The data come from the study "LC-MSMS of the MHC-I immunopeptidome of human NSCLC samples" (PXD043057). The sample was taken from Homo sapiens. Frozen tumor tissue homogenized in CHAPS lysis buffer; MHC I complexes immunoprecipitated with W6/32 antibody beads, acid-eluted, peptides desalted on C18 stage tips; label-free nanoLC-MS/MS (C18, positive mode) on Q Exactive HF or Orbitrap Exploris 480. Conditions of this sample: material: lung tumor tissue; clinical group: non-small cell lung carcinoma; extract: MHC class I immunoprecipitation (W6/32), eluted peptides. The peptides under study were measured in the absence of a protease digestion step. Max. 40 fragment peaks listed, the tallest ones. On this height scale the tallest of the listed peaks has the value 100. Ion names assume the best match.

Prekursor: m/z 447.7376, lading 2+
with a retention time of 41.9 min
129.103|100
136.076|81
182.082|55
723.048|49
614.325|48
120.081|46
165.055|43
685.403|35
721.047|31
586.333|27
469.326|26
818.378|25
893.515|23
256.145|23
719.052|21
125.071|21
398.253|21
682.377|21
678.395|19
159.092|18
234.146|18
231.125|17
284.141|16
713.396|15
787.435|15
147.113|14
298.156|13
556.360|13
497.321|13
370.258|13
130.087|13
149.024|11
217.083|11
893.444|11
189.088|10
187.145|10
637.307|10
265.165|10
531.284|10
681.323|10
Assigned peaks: y1 182.082, y6 678.395, b2 217.083, b6 614.325, b7 713.396, a2 189.088, a6 586.333, a7 685.403, internal VRAA 398.253, imm. Y 136.076
Assignment: TDVRAAVY [90%]
Modifications: none
Formula: C39H63N11O13
Monoisotopic mass: 893.4607 Da
Mass error: -0.0 ppm
Intensity explained: 33%
Protein's organism: Homo sapiens
Precursor neutral mass: 893.461 Da
Residues whose order the peaks leave open: T1-D2, V3-A6